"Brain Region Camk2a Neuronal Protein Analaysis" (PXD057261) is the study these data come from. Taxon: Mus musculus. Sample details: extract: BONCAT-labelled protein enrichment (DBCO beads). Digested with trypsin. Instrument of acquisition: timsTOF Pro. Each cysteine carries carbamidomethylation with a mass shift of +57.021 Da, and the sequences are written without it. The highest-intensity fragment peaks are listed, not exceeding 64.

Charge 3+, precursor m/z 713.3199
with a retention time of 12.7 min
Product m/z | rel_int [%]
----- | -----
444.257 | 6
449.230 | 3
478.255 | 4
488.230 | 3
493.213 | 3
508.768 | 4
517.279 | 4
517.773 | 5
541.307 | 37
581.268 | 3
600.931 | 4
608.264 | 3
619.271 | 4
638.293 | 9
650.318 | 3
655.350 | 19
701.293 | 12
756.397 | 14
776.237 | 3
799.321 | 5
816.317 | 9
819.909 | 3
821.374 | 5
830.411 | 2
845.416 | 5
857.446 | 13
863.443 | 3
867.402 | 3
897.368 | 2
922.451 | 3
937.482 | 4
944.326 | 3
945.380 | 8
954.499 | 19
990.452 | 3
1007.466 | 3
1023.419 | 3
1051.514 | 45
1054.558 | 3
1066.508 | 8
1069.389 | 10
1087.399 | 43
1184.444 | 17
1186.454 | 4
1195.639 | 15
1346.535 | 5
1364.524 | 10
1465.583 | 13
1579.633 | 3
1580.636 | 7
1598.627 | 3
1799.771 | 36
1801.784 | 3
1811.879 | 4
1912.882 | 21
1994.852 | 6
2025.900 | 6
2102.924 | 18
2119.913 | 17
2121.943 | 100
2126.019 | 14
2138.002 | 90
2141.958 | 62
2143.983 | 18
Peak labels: -
First choice: no confident match
Measured neutral mass: 2136.938 Da